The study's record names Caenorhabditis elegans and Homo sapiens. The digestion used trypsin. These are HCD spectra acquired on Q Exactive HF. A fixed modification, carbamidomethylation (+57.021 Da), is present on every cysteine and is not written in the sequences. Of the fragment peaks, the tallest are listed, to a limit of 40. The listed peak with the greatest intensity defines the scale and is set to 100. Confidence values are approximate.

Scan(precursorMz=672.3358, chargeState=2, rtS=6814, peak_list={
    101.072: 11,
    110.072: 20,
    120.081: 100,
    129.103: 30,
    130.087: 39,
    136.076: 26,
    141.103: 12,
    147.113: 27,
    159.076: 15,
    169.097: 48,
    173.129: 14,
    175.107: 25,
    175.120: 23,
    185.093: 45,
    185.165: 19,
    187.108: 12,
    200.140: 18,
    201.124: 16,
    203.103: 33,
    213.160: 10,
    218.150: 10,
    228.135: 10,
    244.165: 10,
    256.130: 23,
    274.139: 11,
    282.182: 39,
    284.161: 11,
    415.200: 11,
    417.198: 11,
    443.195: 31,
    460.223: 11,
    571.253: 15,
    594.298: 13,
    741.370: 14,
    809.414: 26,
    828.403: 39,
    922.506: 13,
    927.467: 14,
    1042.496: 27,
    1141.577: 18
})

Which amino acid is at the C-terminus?
Arginine (R).

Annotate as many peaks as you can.
- y1 +R, 175.120
- y5, 594.298
- y6 +F, 741.370
- y7 +S, 828.403
- y8 +V, 927.467
- y9 +D, 1042.496
- y10 +V, 1141.577
- b2 +TT, 203.103
- b4 +VD, 417.198
- b2-H2O, 185.093
- b3-H2O, 284.161
- a2, 175.107
- int(SA), 159.076
- int(VS-H2O), 169.097
- int(TV-CO), 173.129
- int(VS), 187.108
- int(TV), 201.124
- Imm-F, 120.081

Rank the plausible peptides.
TTVDVSFFSANR - very high

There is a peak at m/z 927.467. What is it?
The identity of the m/z 927.467 peak is y8: the last 8 residues (VSFFSANR), charge 1+.

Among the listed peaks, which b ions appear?
b2 and b4.